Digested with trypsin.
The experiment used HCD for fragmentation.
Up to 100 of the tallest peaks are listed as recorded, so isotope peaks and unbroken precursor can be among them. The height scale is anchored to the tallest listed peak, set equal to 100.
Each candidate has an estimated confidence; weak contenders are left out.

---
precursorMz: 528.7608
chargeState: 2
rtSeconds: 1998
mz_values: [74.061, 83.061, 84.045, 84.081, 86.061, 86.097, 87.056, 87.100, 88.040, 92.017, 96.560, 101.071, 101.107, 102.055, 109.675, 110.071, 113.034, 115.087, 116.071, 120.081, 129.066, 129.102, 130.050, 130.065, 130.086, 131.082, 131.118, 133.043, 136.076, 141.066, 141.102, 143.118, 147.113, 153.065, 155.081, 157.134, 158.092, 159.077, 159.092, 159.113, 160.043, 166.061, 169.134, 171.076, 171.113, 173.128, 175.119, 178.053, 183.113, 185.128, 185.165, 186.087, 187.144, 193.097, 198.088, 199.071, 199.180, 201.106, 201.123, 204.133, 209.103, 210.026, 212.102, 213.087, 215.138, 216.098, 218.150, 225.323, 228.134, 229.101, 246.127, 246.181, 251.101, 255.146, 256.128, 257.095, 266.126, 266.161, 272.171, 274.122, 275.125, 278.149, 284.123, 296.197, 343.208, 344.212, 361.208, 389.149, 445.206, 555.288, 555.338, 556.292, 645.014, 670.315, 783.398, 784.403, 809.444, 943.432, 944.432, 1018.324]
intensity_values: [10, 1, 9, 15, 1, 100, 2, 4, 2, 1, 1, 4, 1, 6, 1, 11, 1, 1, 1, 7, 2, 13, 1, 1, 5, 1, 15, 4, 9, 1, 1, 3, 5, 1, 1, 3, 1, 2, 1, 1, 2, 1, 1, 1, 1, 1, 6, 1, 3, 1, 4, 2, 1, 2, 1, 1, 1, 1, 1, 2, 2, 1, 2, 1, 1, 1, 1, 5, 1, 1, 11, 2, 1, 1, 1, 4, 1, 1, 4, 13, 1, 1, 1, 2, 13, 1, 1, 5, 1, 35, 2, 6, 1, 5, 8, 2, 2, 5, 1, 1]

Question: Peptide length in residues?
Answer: Residue count: 9.

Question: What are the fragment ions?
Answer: y1 +R (175.119); y2 +P (272.171); y3 +A (343.208); y5 +PD (555.288); y5(2+) (278.149); y6 +D (670.315); y7 +L (783.398); y8 +C(+57.02) (943.432); b2 +IC(+57.02) (274.122); y1-NH3 (158.092); y2-NH3 (255.146); a2 (246.127); internal DP (213.087); internal PDA (284.123); internal C(+57.02)LD (389.149); imm(L/I) (86.097); imm(D) (88.040); imm(C(cam)) (133.043); imm(L/I) 13C (87.100); b2 13C (275.125); y3 13C (344.212); y5 13C (556.292); y7 13C (784.403); y8 13C (944.432)

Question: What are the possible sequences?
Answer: IC(+57.02)LDPDAPR
Probability: 99%

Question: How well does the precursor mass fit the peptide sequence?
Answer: Error in ppm: +0.1 (calculated m/z 528.7608).